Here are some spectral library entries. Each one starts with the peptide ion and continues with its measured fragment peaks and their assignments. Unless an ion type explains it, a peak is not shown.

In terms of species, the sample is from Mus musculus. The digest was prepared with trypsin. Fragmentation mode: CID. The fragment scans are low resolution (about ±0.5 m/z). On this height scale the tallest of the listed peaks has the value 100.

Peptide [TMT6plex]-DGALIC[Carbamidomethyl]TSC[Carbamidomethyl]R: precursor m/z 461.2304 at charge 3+
342.28 56 y5++
350.13 73 b5++
398.74 34 y6++
422.03 16 y3
422.86 5 y3 isotope
430.12 100 b6++
480.61 18 b7++
523.14 51 y4
586.12 53 b4
587.17 11 b4 isotope
683.00 53 y5
683.97 10 y5 isotope
699.19 27 b5
700.15 8 b5 isotope
How sure: confident, 99%

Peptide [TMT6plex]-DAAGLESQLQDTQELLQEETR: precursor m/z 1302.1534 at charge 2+
416.23 17 b2
487.21 16 b3
534.20 12 y4
544.23 23 b4
545.20 9 b4 isotope
629.34 11 a5
657.30 33 b5
662.19 17 y5
775.33 21 y6
776.33 12 y6 isotope
786.28 62 b6
787.32 25 b6 isotope
873.30 15 b7
888.37 37 y7
889.35 19 y7 isotope
983.35 9 b8-H2O
1001.38 26 b8
1002.42 20 b8 isotope
1017.52 16 y8
1018.60 12 y8 isotope
1114.57 30 b9
1145.62 13 y9
1242.52 30 b10
1243.49 22 b10 isotope
1246.56 100 y10
1357.57 79 b11
1361.55 25 y11
1472.61 11 y12-NH3
1489.60 20 y12
1586.69 9 b13
1602.61 19 y13
1715.66 18 b14
1800.69 11 y15-NH3
1801.84 10 y15-NH3 isotope
1817.69 40 y15
1828.75 12 b15
1929.73 11 y16-NH3
1941.77 11 b16
1946.73 13 y16
How sure: confident, 99%

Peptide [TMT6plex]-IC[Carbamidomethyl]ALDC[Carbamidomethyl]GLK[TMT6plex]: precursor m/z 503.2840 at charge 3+
353.73 11 y4++
376.23 74 y1
377.18 10 y1 isotope
411.13 12 y5++
475.13 8 a2
481.79 21 b6++
489.19 11 y2
490.13 3 y2 isotope
497.17 14 p-H2O+++
510.24 10 b7++
546.23 14 y3
547.20 2 y3 isotope
557.62 8 b8-H2O++
566.71 100 b8++
574.19 2 b3
687.24 6 b4
688.21 2 b4 isotope
802.21 6 b5
803.17 2 b5 isotope
1019.25 9 b7
1020.34 3 b7 isotope
How sure: confident, 99%

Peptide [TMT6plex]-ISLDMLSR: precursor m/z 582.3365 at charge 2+
343.13 5 b1
506.13 90 y4
507.25 7 y4 isotope
525.20 7 b3-H2O
543.05 10 b3
573.35 55 p-H2O++
658.20 100 b4
659.19 10 b4 isotope
789.07 8 b5
789.90 5 b5 isotope
821.30 21 y7
902.20 11 b6
989.30 10 b7
How sure: fairly confident, 95%